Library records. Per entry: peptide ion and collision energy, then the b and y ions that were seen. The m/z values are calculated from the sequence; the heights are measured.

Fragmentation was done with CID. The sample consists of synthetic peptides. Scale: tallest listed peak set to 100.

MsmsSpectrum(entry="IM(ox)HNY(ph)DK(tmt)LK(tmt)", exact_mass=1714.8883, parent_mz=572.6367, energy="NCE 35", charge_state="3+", ms2=[
    (261.127, 10, "b2"),
    (376.276, 24, "y1"),
    (378.133, 2, "b5^2+"),
    (398.186, 10, "b3"),
    (423.812, 56, "y3^2+"),
    (435.646, 29, "b6^2+"),
    (481.326, 17, "y4^2+"),
    (489.360, 15, "y2"),
    (512.229, 27, "b4"),
    (602.841, 17, "y5^2+"),
    (614.275, 10, "b7^2+"),
    (659.862, 76, "y6^2+"),
    (670.817, 17, "b8^2+"),
    (728.392, 100, "y7^2+"),
    (755.258, 2, "b5"),
    (801.909, 5, "y8^2+"),
    (870.285, 17, "b6")
])

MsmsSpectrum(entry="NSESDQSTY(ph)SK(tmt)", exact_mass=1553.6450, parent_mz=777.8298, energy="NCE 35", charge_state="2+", ms2=[
    (331.125, 13, "b3"),
    (376.276, 24, "y1"),
    (418.157, 7, "b4"),
    (447.712, 3, "y5^2+"),
    (463.308, 71, "y2"),
    (511.741, 4, "y6^2+"),
    (533.184, 16, "b5"),
    (569.255, 4, "y7^2+"),
    (612.771, 13, "y8^2+"),
    (661.242, 42, "b6"),
    (677.292, 22, "y9^2+"),
    (706.337, 59, "y3"),
    (720.808, 37, "y10^2+"),
    (748.274, 37, "b7"),
    (807.385, 59, "y4"),
    (849.322, 6, "b8"),
    (894.417, 100, "y5"),
    (1022.476, 5, "y6"),
    (1092.352, 12, "b9"),
    (1137.503, 19, "y7"),
    (1179.384, 8, "b10"),
    (1224.535, 31, "y8")
])

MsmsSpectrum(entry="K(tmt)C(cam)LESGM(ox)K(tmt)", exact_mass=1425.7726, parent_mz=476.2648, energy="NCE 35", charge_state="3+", ms2=[
    (262.159, 7, "y2^2+"),
    (290.670, 14, "y3^2+"),
    (316.194, 17, "b3^2+"),
    (334.186, 69, "y4^2+"),
    (376.276, 32, "y1"),
    (380.715, 32, "b4^2+"),
    (398.707, 16, "y5^2+"),
    (424.231, 25, "b5^2+"),
    (452.742, 47, "b6^2+"),
    (455.249, 100, "y6^2+"),
    (518.296, 16, "b2"),
    (523.311, 27, "y2"),
    (526.259, 33, "b7^2+"),
    (535.265, 3, "y7^2+"),
    (580.333, 14, "y3"),
    (631.380, 7, "b3"),
    (667.365, 23, "y4"),
    (760.422, 25, "b4"),
    (796.407, 7, "y5"),
    (847.455, 6, "b5"),
    (904.476, 1, "b6")
])

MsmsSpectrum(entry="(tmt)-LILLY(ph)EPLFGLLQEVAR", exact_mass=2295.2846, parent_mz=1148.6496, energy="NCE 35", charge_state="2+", ms2=[
    (343.254, 20, "b1"),
    (345.224, 5, "y3"),
    (443.261, 1, "y8^2+"),
    (456.338, 53, "b2"),
    (474.267, 10, "y4"),
    (569.422, 65, "b3"),
    (602.326, 8, "y5"),
    (682.506, 39, "b4"),
    (686.385, 2, "y12^2+"),
    (715.410, 15, "y6"),
    (807.900, 3, "y13^2+"),
    (828.494, 11, "y7"),
    (864.442, 5, "y14^2+"),
    (885.515, 44, "y8"),
    (920.984, 6, "y15^2+"),
    (925.536, 26, "b5"),
    (977.526, 6, "y16^2+"),
    (1032.584, 41, "y9"),
    (1054.579, 84, "b6"),
    (1151.631, 1, "b7"),
    (1242.720, 100, "y11"),
    (1264.716, 29, "b8"),
    (1371.763, 36, "y12"),
    (1411.784, 19, "b9"),
    (1468.805, 6, "b10"),
    (1581.890, 10, "b11"),
    (1614.793, 46, "y13"),
    (1694.974, 6, "b12"),
    (1727.877, 47, "y14"),
    (1823.032, 7, "b13"),
    (1840.961, 52, "y15"),
    (1952.075, 4, "b14"),
    (1954.045, 17, "y16")
])

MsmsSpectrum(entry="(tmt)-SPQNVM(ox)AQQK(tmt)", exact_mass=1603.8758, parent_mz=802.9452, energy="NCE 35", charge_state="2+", ms2=[
    (317.202, 91, "b1"),
    (376.276, 45, "y1"),
    (504.334, 36, "y2"),
    (542.314, 27, "b3"),
    (632.393, 36, "y3"),
    (644.848, 55, "y9^2+"),
    (656.357, 45, "b4"),
    (703.430, 64, "y4"),
    (755.425, 100, "b5"),
    (850.465, 45, "y5"),
    (902.460, 18, "b6"),
    (949.534, 18, "y6"),
    (973.497, 18, "b7"),
    (1063.577, 18, "y7"),
    (1101.556, 18, "b8"),
    (1229.615, 18, "b9"),
    (1288.688, 64, "y9")
])

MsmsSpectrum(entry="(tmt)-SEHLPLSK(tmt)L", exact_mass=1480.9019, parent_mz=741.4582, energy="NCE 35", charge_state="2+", ms2=[
    (317.202, 2, "b1"),
    (446.245, 13, "b2"),
    (489.360, 4, "y2"),
    (576.392, 6, "y3"),
    (583.304, 31, "b3"),
    (675.911, 100, "b8^2+"),
    (689.476, 4, "y4"),
    (696.388, 52, "b4"),
    (786.529, 85, "y5"),
    (899.613, 17, "y6"),
    (906.525, 4, "b6"),
    (1036.672, 11, "y7"),
    (1165.714, 2, "y8")
])

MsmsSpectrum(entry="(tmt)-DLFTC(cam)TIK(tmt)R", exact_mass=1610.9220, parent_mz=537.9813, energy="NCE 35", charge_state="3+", ms2=[
    (175.119, 7, "y1"),
    (323.234, 5, "y3^2+"),
    (345.197, 30, "b1"),
    (373.758, 7, "y4^2+"),
    (453.773, 5, "y5^2+"),
    (458.281, 18, "b2"),
    (504.297, 9, "y6^2+"),
    (577.831, 16, "y7^2+"),
    (605.350, 27, "b3"),
    (634.373, 100, "y8^2+"),
    (706.397, 27, "b4"),
    (719.412, 82, "b8^2+"),
    (866.428, 5, "b5"),
    (967.476, 7, "b6"),
    (1080.560, 2, "b7")
])